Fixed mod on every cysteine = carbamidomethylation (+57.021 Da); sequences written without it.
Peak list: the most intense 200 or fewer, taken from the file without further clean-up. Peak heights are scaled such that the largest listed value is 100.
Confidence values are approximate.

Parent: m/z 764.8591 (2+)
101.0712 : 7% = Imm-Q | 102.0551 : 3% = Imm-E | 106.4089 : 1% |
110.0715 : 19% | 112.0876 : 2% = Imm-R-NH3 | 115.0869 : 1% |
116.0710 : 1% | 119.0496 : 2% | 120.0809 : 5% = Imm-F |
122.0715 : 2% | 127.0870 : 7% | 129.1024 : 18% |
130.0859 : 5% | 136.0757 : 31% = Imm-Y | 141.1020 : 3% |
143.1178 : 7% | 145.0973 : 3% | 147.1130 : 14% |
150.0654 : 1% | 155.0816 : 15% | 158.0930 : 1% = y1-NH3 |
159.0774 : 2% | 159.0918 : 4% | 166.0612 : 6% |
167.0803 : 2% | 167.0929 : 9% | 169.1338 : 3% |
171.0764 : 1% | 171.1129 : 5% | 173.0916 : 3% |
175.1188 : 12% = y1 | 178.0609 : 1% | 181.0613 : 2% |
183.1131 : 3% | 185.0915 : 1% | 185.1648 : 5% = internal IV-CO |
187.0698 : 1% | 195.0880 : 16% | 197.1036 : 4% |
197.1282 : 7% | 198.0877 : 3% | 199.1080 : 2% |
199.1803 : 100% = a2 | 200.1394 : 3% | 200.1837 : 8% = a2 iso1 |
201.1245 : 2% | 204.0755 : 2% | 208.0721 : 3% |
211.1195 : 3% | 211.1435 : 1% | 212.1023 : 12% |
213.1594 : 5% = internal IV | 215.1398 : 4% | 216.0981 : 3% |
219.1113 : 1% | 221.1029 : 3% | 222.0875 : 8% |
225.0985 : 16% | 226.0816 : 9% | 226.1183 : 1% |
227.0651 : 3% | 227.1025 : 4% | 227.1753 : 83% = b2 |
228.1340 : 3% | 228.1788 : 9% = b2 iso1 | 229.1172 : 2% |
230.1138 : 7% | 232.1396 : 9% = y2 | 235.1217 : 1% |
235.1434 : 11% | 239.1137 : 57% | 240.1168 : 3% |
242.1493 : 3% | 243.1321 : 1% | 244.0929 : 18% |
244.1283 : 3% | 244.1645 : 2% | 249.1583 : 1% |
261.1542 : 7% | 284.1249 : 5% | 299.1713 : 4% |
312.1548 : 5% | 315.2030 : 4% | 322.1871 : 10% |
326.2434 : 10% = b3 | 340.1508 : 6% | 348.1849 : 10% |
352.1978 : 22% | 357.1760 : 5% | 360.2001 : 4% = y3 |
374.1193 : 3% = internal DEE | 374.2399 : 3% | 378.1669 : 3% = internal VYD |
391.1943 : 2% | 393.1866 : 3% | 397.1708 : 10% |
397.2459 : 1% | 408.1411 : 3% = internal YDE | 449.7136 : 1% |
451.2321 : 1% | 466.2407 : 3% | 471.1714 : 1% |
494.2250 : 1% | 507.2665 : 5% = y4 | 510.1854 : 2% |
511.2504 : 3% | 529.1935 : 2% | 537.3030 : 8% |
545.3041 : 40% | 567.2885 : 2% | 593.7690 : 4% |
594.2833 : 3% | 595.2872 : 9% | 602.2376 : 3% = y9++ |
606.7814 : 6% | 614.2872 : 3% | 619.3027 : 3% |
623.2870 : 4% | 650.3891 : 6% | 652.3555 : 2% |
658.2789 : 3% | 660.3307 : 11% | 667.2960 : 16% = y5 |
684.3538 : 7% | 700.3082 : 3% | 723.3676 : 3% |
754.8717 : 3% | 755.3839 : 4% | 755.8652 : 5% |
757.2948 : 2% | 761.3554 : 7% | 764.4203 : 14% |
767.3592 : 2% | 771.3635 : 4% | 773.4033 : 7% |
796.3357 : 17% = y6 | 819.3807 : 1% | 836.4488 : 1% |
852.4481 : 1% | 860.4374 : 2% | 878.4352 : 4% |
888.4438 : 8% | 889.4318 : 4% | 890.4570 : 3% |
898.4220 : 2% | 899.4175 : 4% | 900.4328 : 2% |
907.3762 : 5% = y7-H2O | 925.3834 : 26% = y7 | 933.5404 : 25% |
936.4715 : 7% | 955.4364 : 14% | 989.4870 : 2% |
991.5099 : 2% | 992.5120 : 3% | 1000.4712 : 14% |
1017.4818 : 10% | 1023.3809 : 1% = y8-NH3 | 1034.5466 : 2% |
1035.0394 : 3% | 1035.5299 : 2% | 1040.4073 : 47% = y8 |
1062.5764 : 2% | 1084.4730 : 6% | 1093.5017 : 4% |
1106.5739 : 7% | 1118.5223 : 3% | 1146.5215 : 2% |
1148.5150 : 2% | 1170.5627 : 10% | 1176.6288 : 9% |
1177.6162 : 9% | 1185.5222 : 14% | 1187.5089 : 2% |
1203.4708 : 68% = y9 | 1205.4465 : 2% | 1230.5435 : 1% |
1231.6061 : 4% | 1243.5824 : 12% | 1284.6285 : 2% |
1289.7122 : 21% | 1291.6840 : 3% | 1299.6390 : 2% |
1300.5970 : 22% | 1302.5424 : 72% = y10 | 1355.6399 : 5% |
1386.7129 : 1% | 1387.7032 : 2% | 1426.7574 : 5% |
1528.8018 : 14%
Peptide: IIVYDEECFQGR
Estimated confidence: 99%
Lower-ranked matches: none found
Elemental formula: C67H101N17O22S; Theoretical neutral mass: 1527.7028 Da; Precursor error: +0.6 ppm; Protein match: Beta-crystallin A4 (cryba4, Q52JI7); Position in protein: 14-25; Organism: Danio rerio; Order not fixed by the main ion series: none

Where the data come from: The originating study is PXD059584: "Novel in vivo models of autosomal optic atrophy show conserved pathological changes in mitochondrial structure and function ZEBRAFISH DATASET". Sample: Danio rerio. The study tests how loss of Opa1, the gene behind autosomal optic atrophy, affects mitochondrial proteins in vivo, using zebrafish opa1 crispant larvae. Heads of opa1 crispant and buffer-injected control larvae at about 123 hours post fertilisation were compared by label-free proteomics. Protein cleavage by trypsin. The mass spectrometer used for acquisition was Q Exactive. Where isotope peaks gave a fragment's charge, it was converted to its singly charged m/z.